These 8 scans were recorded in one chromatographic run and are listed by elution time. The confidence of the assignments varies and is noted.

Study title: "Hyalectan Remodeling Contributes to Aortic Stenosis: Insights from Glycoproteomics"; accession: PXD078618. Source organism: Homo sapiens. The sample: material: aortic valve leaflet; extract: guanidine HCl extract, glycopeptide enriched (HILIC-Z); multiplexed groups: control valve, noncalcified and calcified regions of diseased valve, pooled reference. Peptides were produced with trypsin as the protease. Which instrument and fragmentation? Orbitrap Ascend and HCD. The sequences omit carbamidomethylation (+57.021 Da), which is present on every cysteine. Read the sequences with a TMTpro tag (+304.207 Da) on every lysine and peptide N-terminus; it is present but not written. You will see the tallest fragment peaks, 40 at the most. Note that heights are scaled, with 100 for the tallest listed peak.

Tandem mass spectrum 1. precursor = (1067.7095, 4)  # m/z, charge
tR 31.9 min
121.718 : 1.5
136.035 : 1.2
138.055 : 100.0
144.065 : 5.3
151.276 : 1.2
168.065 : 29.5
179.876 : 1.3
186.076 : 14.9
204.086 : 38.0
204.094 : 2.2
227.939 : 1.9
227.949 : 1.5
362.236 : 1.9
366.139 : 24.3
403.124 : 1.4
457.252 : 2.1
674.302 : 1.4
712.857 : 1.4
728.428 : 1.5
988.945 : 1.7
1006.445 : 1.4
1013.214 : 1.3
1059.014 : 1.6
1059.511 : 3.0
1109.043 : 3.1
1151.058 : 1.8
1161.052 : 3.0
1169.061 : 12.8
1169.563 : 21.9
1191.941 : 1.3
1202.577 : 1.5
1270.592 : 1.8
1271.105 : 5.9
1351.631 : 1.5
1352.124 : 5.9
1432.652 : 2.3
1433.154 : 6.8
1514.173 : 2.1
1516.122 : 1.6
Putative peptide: GPPGVN[Glycan:HexNAc5Hex7]GTQGFQGCPGQR
Reliability: 0.90
Alternatives: n/a
Precursor neutral mass: 4266.809 Da
Peak assignments:
121.718 : 1.5 = ?
136.035 : 1.2 = ?
138.055 : 100.0 = HexNAc fragment
144.065 : 5.3 = HexNAc fragment
151.276 : 1.2 = ?
168.065 : 29.5 = HexNAc-2H2O
179.876 : 1.3 = ?
186.076 : 14.9 = HexNAc-H2O
204.086 : 38.0 = HexNAc
204.094 : 2.2 = ?
227.939 : 1.9 = ?
227.949 : 1.5 = ?
362.236 : 1.9 = b1
366.139 : 24.3 = HexHexNAc
403.124 : 1.4 = ?
457.252 : 2.1 = y4
674.302 : 1.4 = y6
712.857 : 1.4 = ?
728.428 : 1.5 = ?
988.945 : 1.7 = ?
1006.445 : 1.4 = y9
1013.214 : 1.3 = ?
1059.014 : 1.6 = ?
1059.511 : 3.0 = Y0^2+
1109.043 : 3.1 = ?
1151.058 : 1.8 = ?
1161.052 : 3.0 = Y1^2+
1169.061 : 12.8 = ?
1169.563 : 21.9 = ?
1191.941 : 1.3 = ?
1202.577 : 1.5 = ?
1270.592 : 1.8 = ?
1271.105 : 5.9 = ?
1351.631 : 1.5 = ?
1352.124 : 5.9 = ?
1432.652 : 2.3 = ?
1433.154 : 6.8 = ?
1514.173 : 2.1 = ?
1516.122 : 1.6 = ?

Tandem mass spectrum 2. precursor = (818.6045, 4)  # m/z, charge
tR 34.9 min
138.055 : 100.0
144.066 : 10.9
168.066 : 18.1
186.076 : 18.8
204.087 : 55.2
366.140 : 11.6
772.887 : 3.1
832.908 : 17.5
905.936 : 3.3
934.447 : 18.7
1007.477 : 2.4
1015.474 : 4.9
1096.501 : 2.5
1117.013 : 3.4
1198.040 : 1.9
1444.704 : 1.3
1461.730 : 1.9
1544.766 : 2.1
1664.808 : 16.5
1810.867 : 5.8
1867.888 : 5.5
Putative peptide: unassigned
Precursor neutral mass: 3270.389 Da

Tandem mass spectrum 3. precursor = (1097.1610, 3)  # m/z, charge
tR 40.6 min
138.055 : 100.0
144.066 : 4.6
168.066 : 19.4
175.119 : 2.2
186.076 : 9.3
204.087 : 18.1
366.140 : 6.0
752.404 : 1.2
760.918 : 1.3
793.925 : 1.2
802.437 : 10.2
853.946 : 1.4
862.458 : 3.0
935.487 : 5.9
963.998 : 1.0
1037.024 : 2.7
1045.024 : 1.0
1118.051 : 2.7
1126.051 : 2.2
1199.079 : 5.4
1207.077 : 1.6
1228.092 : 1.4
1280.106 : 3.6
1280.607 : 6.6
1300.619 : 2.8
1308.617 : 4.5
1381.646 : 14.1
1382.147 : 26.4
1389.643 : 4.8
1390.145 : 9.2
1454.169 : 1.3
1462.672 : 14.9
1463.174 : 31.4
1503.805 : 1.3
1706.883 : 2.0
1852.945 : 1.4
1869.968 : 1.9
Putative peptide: unidentified
Precursor neutral mass: 3288.461 Da

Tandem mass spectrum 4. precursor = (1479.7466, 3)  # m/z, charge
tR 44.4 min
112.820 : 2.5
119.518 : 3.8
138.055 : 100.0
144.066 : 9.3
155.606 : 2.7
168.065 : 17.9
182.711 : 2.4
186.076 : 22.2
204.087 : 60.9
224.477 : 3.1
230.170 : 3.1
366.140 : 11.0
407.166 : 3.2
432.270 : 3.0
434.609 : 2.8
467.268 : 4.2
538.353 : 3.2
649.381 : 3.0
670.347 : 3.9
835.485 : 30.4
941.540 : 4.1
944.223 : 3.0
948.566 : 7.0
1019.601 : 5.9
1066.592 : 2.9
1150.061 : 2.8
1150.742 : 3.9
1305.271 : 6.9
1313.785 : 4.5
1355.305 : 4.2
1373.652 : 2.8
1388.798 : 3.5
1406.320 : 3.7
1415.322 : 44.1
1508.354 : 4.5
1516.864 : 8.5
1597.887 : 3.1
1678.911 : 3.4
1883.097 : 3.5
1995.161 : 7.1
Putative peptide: TQLAKNETLALPAESK carrying about 1810 Da of N-glycan of unsettled composition, taking the precursor as the M+1 isotope peak
Reliability: 0.90
Alternatives: n/a
Precursor neutral mass: 4436.218 Da
Peak assignments:
112.820 : 2.5 = ?
119.518 : 3.8 = ?
138.055 : 100.0 = HexNAc fragment
144.066 : 9.3 = HexNAc fragment
155.606 : 2.7 = ?
168.065 : 17.9 = HexNAc-2H2O
182.711 : 2.4 = ?
186.076 : 22.2 = HexNAc-H2O
204.087 : 60.9 = HexNAc
224.477 : 3.1 = ?
230.170 : 3.1 = ?
366.140 : 11.0 = HexHexNAc
407.166 : 3.2 = ?
432.270 : 3.0 = ?
434.609 : 2.8 = ?
467.268 : 4.2 = ?
538.353 : 3.2 = y2
649.381 : 3.0 = y3-18
670.347 : 3.9 = ?
835.485 : 30.4 = y5
941.540 : 4.1 = ?
944.223 : 3.0 = ?
948.566 : 7.0 = y6
1019.601 : 5.9 = y7
1066.592 : 2.9 = ?
1150.061 : 2.8 = ?
1150.742 : 3.9 = b5
1305.271 : 6.9 = ?
1313.785 : 4.5 = Y0^2+
1355.305 : 4.2 = ?
1373.652 : 2.8 = ?
1388.798 : 3.5 = ?
1406.320 : 3.7 = ?
1415.322 : 44.1 = Y1^2+
1508.354 : 4.5 = ?
1516.864 : 8.5 = Y2^2+
1597.887 : 3.1 = Y3^2+
1678.911 : 3.4 = Y4^2+
1883.097 : 3.5 = ?
1995.161 : 7.1 = ?

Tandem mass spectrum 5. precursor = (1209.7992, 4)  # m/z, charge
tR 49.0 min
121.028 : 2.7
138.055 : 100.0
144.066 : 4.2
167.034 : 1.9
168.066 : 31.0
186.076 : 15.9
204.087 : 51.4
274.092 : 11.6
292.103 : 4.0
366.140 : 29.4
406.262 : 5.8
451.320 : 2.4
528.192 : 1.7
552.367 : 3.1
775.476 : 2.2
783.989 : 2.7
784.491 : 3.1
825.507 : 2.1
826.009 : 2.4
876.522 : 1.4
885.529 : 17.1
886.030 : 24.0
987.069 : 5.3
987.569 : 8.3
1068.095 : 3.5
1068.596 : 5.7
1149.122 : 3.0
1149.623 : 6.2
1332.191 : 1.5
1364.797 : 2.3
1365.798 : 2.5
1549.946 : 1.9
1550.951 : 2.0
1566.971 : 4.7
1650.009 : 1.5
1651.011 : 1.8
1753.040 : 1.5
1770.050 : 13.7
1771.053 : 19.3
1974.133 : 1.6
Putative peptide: TPLTANITK plus an N-glycan near 3268 Da; its composition is open, taking the precursor as the M+1 isotope peak
Reliability: 0.90
Alternatives: n/a
Precursor neutral mass: 4835.168 Da
Peak assignments:
121.028 : 2.7 = ?
138.055 : 100.0 = HexNAc fragment
144.066 : 4.2 = HexNAc fragment
167.034 : 1.9 = ?
168.066 : 31.0 = HexNAc-2H2O
186.076 : 15.9 = HexNAc-H2O
204.087 : 51.4 = HexNAc
274.092 : 11.6 = NeuAc-H2O
292.103 : 4.0 = NeuAc
366.140 : 29.4 = HexHexNAc
406.262 : 5.8 = b1
451.320 : 2.4 = y1
528.192 : 1.7 = Hex2HexNAc
552.367 : 3.1 = y2
775.476 : 2.2 = ?
783.989 : 2.7 = Y0^2+
784.491 : 3.1 = Y0^2+ M+1
825.507 : 2.1 = ?
826.009 : 2.4 = ?
876.522 : 1.4 = ?
885.529 : 17.1 = Y1^2+
886.030 : 24.0 = Y1^2+ M+1
987.069 : 5.3 = Y2^2+
987.569 : 8.3 = Y2^2+ M+1
1068.095 : 3.5 = Y3^2+
1068.596 : 5.7 = Y3^2+ M+1
1149.122 : 3.0 = Y4^2+
1149.623 : 6.2 = Y4^2+ M+1
1332.191 : 1.5 = ?
1364.797 : 2.3 = ?
1365.798 : 2.5 = ?
1549.946 : 1.9 = ?
1550.951 : 2.0 = ?
1566.971 : 4.7 = Y0
1650.009 : 1.5 = ?
1651.011 : 1.8 = ?
1753.040 : 1.5 = ?
1770.050 : 13.7 = Y1
1771.053 : 19.3 = Y1 M+1
1974.133 : 1.6 = ?

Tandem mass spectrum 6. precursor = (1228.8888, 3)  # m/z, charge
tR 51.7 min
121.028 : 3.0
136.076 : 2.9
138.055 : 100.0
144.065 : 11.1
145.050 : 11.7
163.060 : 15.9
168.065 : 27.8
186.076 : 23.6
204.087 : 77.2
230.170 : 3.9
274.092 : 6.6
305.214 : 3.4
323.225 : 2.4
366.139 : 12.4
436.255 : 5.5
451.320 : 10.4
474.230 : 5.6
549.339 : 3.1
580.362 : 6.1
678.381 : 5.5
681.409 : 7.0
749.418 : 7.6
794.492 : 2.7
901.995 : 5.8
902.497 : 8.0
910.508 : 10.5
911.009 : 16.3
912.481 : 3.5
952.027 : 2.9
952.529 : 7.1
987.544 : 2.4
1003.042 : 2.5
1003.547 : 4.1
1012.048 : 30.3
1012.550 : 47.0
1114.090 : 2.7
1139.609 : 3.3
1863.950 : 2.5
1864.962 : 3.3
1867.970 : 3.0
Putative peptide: MLEAYNLTEK with an N-glycan of about 1865 Da, composition not settled
Reliability: 0.90
Alternatives: n/a
Precursor neutral mass: 3683.645 Da
Peak assignments:
121.028 : 3.0 = ?
136.076 : 2.9 = imm(Y)
138.055 : 100.0 = HexNAc fragment
144.065 : 11.1 = HexNAc fragment
145.050 : 11.7 = ?
163.060 : 15.9 = ?
168.065 : 27.8 = HexNAc-2H2O
186.076 : 23.6 = HexNAc-H2O
204.087 : 77.2 = HexNAc
230.170 : 3.9 = ?
274.092 : 6.6 = ?
305.214 : 3.4 = tag ion
323.225 : 2.4 = ?
366.139 : 12.4 = HexHexNAc
436.255 : 5.5 = b1
451.320 : 10.4 = y1
474.230 : 5.6 = ?
549.339 : 3.1 = b2
580.362 : 6.1 = y2
678.381 : 5.5 = b3
681.409 : 7.0 = y3
749.418 : 7.6 = b4
794.492 : 2.7 = y4
901.995 : 5.8 = ?
902.497 : 8.0 = ?
910.508 : 10.5 = Y0^2+
911.009 : 16.3 = Y0^2+ M+1
912.481 : 3.5 = b5
952.027 : 2.9 = ?
952.529 : 7.1 = ?
987.544 : 2.4 = ?
1003.042 : 2.5 = ?
1003.547 : 4.1 = ?
1012.048 : 30.3 = Y1^2+
1012.550 : 47.0 = Y1^2+ M+1
1114.090 : 2.7 = ?
1139.609 : 3.3 = b7
1863.950 : 2.5 = ?
1864.962 : 3.3 = ?
1867.970 : 3.0 = ?

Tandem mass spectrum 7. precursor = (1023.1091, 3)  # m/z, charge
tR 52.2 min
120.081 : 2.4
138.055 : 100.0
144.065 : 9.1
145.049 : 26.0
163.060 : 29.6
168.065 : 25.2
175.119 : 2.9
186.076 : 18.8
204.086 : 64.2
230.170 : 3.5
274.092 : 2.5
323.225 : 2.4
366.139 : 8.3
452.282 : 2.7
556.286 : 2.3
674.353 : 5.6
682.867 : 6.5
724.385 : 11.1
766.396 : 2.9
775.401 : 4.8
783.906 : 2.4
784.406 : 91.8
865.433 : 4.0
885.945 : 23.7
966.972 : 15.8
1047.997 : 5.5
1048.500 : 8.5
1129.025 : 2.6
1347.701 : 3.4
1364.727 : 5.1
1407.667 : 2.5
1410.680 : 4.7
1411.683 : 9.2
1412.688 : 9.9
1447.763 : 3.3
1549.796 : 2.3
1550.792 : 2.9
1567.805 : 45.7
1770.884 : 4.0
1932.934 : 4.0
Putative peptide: FN[Glycan:HexNAc2Hex8]GSVSFFR
Reliability: 0.90
Alternatives: n/a
Precursor neutral mass: 3066.305 Da
Peak assignments:
120.081 : 2.4 = imm(F)
138.055 : 100.0 = HexNAc fragment
144.065 : 9.1 = HexNAc fragment
145.049 : 26.0 = ?
163.060 : 29.6 = ?
168.065 : 25.2 = HexNAc-2H2O
175.119 : 2.9 = y1
186.076 : 18.8 = HexNAc-H2O
204.086 : 64.2 = HexNAc
230.170 : 3.5 = ?
274.092 : 2.5 = ?
323.225 : 2.4 = ?
366.139 : 8.3 = HexHexNAc
452.282 : 2.7 = b1
556.286 : 2.3 = y4
674.353 : 5.6 = ?
682.867 : 6.5 = Y0^2+
724.385 : 11.1 = y6-18
766.396 : 2.9 = ?
775.401 : 4.8 = ?
783.906 : 2.4 = ?
784.406 : 91.8 = Y1^2+
865.433 : 4.0 = ?
885.945 : 23.7 = Y2^2+
966.972 : 15.8 = Y3^2+
1047.997 : 5.5 = Y4^2+
1048.500 : 8.5 = Y4^2+ M+1
1129.025 : 2.6 = Y5^2+
1347.701 : 3.4 = ?
1364.727 : 5.1 = Y0
1407.667 : 2.5 = ?
1410.680 : 4.7 = ?
1411.683 : 9.2 = ?
1412.688 : 9.9 = ?
1447.763 : 3.3 = ?
1549.796 : 2.3 = ?
1550.792 : 2.9 = ?
1567.805 : 45.7 = Y1
1770.884 : 4.0 = Y2
1932.934 : 4.0 = Y3

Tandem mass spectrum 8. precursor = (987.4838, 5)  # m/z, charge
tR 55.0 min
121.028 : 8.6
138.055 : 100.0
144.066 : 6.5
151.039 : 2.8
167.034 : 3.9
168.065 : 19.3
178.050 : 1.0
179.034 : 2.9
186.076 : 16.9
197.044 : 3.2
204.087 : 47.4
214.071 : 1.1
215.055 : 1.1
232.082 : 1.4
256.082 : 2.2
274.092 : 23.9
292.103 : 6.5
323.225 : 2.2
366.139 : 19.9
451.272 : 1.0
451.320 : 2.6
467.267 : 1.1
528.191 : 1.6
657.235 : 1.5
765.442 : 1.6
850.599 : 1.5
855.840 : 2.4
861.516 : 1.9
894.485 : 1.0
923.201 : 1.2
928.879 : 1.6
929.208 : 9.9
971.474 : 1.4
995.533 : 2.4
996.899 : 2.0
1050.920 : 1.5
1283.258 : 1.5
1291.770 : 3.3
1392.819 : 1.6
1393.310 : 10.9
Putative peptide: KIPAINQTITEANEK, glycosylated (about 2351 Da of glycan, composition uncertain)
Reliability: 0.90
Alternatives: n/a
Precursor neutral mass: 4932.383 Da
Peak assignments:
121.028 : 8.6 = ?
138.055 : 100.0 = HexNAc fragment
144.066 : 6.5 = HexNAc fragment
151.039 : 2.8 = ?
167.034 : 3.9 = ?
168.065 : 19.3 = HexNAc-2H2O
178.050 : 1.0 = ?
179.034 : 2.9 = ?
186.076 : 16.9 = HexNAc-H2O
197.044 : 3.2 = ?
204.087 : 47.4 = HexNAc
214.071 : 1.1 = ?
215.055 : 1.1 = ?
232.082 : 1.4 = ?
256.082 : 2.2 = ?
274.092 : 23.9 = NeuAc-H2O
292.103 : 6.5 = NeuAc
323.225 : 2.2 = ?
366.139 : 19.9 = HexHexNAc
451.272 : 1.0 = ?
451.320 : 2.6 = y1
467.267 : 1.1 = ?
528.191 : 1.6 = Hex2HexNAc
657.235 : 1.5 = HexHexNAcNeuAc
765.442 : 1.6 = y4
850.599 : 1.5 = b2
855.840 : 2.4 = ?
861.516 : 1.9 = Y0^3+
894.485 : 1.0 = y5
923.201 : 1.2 = ?
928.879 : 1.6 = ?
929.208 : 9.9 = Y1^3+
971.474 : 1.4 = ?
995.533 : 2.4 = y6
996.899 : 2.0 = Y2^3+
1050.920 : 1.5 = Y3^3+
1283.258 : 1.5 = ?
1291.770 : 3.3 = Y0^2+
1392.819 : 1.6 = ?
1393.310 : 10.9 = Y1^2+